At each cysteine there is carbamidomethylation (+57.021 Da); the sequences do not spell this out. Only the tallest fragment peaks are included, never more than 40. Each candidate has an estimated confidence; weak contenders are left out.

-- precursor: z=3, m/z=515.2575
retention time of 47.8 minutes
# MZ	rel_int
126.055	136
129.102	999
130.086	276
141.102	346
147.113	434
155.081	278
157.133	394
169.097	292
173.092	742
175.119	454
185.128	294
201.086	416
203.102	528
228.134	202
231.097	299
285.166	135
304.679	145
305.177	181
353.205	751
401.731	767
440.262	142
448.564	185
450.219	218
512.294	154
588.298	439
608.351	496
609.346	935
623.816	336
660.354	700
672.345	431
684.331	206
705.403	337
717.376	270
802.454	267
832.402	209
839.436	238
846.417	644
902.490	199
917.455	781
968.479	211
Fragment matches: y1 147.113 | y4 450.219 | y6 660.354 | y8 832.402 | y12++ 588.298 | y13++ 623.816 | y14++ 672.345 | y14+++ 448.564 | b2 201.086 | y1-H2O 129.102 | y1-NH3 130.086 | a2 173.092
Proposed sequence: AEPATGGKGDPLSSEK
Confidence: very likely, 90%
Mods: none; Molecular formula: C64H106N18O26; Error: -1.2 ppm; Source protein: G protein-regulated inducer of neurite outgrowth 1 (GPRIN1, H9FPJ5)
Looks chimeric with: TESSGIETEPTVHR (3+), giving y1 175.119 | b2 231.097 | y4 512.294 | y5 609.346 | y7 839.436 | y8 968.479

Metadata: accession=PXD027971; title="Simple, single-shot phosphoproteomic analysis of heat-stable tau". Species listed for the study: Macaca mulatta and Rattus norvegicus. Conditions of this sample: material: dorsolateral prefrontal cortex; time: 19.5 years of age; age group: aged, low tau phosphorylation; extract: heat-stable fraction, total lysate (unenriched). Proteolysis: trypsin. Acquisition was done on Q Exactive.